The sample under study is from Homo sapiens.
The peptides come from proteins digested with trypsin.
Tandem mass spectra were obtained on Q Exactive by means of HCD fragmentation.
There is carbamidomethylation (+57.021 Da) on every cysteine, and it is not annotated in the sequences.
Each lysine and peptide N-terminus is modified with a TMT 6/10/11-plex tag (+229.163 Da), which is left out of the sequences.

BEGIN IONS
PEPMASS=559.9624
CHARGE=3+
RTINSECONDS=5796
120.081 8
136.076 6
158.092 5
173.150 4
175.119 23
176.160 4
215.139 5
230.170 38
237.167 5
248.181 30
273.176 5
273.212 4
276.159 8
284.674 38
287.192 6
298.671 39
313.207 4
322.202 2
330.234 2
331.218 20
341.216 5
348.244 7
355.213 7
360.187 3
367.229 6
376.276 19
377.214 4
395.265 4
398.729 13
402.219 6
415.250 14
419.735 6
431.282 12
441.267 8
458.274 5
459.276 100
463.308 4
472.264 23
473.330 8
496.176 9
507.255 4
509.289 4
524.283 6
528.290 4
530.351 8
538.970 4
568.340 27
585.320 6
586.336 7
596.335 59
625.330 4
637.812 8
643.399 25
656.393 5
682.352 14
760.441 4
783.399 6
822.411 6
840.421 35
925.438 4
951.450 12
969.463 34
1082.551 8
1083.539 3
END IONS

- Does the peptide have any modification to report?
  No modifications to list.

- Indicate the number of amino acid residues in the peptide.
  The peptide has 13 residues.

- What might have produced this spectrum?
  {"TQHLEGTGTFTTR": "confident, 99%"}

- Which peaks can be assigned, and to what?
  b2 459.276, b3 596.335, b3++ 298.671, whole tag 230.170, y8 840.421, y9 969.463, a3 568.340, y1 175.119, b1 331.218, y6 682.352, a2 431.282, y9-H2O 951.450, b2-H2O 441.267, y10 1082.551, immonium F 120.081, b4++ 355.213, y7 783.399, y4 524.283, b5++ 419.735, y8-H2O 822.411, y1-NH3 158.092, y5 625.330, y3 377.214, y4-NH3 507.255, y3-NH3 360.187

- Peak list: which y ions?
  y1, y3, y4, y5, y6, y7, y8, y9 and y10.